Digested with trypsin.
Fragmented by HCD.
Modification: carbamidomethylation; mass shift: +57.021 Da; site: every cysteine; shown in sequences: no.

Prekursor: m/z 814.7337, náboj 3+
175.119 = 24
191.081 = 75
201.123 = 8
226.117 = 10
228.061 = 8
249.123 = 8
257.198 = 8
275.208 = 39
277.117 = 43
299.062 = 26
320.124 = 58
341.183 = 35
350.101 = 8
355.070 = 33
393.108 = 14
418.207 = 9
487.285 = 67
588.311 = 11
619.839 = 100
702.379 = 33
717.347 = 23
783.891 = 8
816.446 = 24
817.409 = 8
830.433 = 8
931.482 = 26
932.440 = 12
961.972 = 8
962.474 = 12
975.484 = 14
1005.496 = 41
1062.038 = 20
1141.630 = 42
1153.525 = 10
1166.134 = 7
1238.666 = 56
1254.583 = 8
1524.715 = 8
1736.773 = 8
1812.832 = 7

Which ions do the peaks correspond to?
y(2) +KK = 275.208, y(4) +PD = 487.285, y(6) +SQ = 702.379, y(7) +D = 817.409, y(8) +D = 932.440, y(17)++ = 961.972, y(18)++ +S = 1005.496, y(19)++ +I = 1062.038, b(1) +[Carbamyl]-F = 191.081, b(2) +E = 320.124, b(8) = 975.484, y(2)-H2O = 257.198, internal PDK = 341.183, y(17)++ 13C = 962.474

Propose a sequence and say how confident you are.
[Carbamyl]-FEISAIRDLTTGYDDSQPDKK
P(correct): 0.99
Other contenders: nothing close

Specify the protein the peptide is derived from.
Phosphopentomutase (PGM2, Q96G03), residues 513 to 533.

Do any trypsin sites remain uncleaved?
Total missed: 2 (after R7 and K20).

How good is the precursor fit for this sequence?
Error +3.4 ppm vs. calculated m/z 814.7310.

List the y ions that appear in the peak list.
y2, y4, y6, y7, y8, y17, y18 and y19.